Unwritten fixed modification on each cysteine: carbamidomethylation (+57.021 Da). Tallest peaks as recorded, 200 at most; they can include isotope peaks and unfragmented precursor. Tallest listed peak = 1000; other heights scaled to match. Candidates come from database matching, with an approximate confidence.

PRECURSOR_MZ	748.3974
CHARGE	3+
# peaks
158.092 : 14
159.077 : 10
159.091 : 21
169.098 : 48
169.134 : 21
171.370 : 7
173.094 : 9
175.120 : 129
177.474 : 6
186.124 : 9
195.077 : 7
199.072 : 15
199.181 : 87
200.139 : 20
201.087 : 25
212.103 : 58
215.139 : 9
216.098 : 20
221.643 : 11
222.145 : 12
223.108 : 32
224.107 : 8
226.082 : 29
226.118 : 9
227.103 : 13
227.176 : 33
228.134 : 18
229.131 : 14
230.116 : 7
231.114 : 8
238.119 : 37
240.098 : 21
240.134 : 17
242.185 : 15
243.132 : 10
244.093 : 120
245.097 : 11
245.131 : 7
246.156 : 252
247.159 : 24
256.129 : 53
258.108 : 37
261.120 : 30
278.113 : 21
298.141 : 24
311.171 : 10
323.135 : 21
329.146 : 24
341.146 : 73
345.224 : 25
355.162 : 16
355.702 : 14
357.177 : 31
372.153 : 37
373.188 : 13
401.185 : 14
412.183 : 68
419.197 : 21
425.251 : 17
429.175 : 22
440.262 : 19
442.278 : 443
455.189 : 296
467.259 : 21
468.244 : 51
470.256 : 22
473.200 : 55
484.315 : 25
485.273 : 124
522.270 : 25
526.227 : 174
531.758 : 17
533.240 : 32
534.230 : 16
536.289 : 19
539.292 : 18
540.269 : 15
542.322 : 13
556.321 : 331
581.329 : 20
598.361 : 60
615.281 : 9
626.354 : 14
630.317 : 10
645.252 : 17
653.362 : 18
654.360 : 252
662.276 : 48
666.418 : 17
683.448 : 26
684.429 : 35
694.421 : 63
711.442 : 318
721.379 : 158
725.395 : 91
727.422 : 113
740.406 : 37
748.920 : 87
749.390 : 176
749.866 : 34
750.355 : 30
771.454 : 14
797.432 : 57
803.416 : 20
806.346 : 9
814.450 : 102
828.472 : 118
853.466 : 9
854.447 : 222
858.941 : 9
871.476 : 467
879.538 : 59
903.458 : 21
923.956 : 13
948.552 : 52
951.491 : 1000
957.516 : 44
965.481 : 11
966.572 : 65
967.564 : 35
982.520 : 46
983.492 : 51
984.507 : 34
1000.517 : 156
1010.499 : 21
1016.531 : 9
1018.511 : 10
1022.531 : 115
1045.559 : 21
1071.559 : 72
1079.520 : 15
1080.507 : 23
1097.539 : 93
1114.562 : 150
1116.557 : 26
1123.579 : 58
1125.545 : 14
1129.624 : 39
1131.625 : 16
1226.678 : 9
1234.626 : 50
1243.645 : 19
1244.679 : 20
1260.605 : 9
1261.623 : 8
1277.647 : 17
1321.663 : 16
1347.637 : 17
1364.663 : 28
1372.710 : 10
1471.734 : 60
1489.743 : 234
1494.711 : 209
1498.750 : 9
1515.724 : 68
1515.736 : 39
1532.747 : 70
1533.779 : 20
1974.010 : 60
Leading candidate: LLKENLPASYNEGSK[Carbamyl]NPVAR [90%]
Chemical formula: C97H159N29O32; Theoretical neutral mass: 2242.1706 Da; Mass error: -0.1 ppm; Explained intensity: 48%; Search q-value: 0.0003; Order not shown by the fragments: K3-E4, P7-A8
Fragment matches: 175.120 is y1 | 246.156 is y2 | 345.224 is y3 | 442.278 is y4 | 221.643 is y4^2 | 556.321 is y5 | 727.422 is y6 | 814.450 is y7 | 871.476 is y8 | 1000.517 is y9 | 1114.562 is y10 | 1364.663 is y12 | 1532.747 is y14 | 227.176 is b2 | 484.315 is b4 | 598.361 is b5 | 711.442 is b6 | 879.538 is b8 | 966.572 is b9 | 1129.624 is b10 | 1372.710 is b12 | 158.092 is y1-17 | 229.131 is y2-17 | 425.251 is y4-17 | 539.292 is y5-17 | 355.702 is y6-17^2 | 797.432 is y7-17 | 853.466 is y8-18 | 854.447 is y8-17 | 982.520 is y9-18 | 983.492 is y9-17 | 1097.539 is y10-17 | 1260.605 is y11-17 | 630.317 is y11-18^2 | 1347.637 is y12-17 | 1515.724 is y14-17 | 169.134 is b3-18^2 | 581.329 is b5-17 | 694.421 is b6-17 | 948.552 is b9-18 | 1498.750 is b14-18 | 199.181 is a2 | 683.448 is a6 | 159.077 is internal AS | 169.098 is internal PA | 200.139 is internal NL-28 | 212.103 is internal NP | 216.098 is internal EN-28 | 226.082 is internal EN-18 | 228.134 is internal NL | 238.119 is internal PAS-18 | 242.185 is internal LK | 244.093 is internal EN | 256.129 is internal PAS | 278.113 is internal YN | 311.171 is internal NPV | 357.177 is internal ENL | 485.273 is internal LKEN | 533.240 is internal PASYN | 662.276 is internal PASYNE | 245.097 is internal EN M+1 | 247.159 is y2 M+1

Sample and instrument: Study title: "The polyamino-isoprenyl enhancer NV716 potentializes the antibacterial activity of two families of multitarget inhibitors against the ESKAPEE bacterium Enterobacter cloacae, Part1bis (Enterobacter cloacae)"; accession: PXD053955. Origin (species): Enterobacter cloacae. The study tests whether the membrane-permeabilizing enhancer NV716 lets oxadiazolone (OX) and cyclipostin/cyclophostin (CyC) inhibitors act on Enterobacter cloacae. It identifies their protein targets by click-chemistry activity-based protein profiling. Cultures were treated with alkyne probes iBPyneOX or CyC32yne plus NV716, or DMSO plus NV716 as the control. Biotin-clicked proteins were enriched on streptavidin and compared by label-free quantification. Sample conditions: strain: ATCC 23355; material: cell lysate; extract: streptavidin enrichment of click-labelled proteins. Digest: trypsin. Instrument: Q Exactive Plus. These are deconvoluted peaks, so an ion of higher charge, the precursor included, can appear at its 1+ m/z.